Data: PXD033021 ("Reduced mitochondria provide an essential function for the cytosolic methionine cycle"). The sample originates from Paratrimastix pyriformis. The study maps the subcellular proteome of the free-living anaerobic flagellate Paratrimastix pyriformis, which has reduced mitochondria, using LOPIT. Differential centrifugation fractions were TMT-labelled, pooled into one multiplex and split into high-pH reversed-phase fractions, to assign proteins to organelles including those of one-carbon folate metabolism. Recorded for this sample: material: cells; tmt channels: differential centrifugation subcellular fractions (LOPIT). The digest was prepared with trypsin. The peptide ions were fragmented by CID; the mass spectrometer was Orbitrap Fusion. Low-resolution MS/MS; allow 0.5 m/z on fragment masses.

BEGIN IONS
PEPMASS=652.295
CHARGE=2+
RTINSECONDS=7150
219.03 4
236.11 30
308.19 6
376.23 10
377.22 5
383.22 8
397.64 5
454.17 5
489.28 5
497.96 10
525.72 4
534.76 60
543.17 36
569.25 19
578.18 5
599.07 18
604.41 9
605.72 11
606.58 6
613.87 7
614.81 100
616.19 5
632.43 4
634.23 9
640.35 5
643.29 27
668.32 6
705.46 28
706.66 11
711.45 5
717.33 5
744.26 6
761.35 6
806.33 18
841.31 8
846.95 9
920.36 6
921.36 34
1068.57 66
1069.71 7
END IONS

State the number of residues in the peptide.
It has 10 residues.

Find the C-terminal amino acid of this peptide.
G = glycine.

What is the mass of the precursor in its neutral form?
Neutral mass: 1302.575 Da; formula: (m/z − 1.00728) × 2.

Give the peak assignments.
{"236.11": "y2", "383.22": "y3", "497.96": "y4", "599.07": "y5", "705.46": "b5", "806.33": "b6", "921.36": "b7", "1068.57": "b8", "219.03": "y2-17", "643.29": "p-18^2", "1069.71": "b8 isotope"}

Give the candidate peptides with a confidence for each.
[TMT6plex]-FGGDVTDFC[Carbamidomethyl]G
Est. probability: 99%

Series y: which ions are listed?
y2, y3, y4 and y5.

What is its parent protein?
Aminomethyltransferase (PAPYR_11848, A0ABQ8U2Y0), residues 84 to 93; number of other genes with the same peptide: 1.

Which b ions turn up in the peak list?
b5, b6, b7 and b8.

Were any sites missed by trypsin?
Count: 0.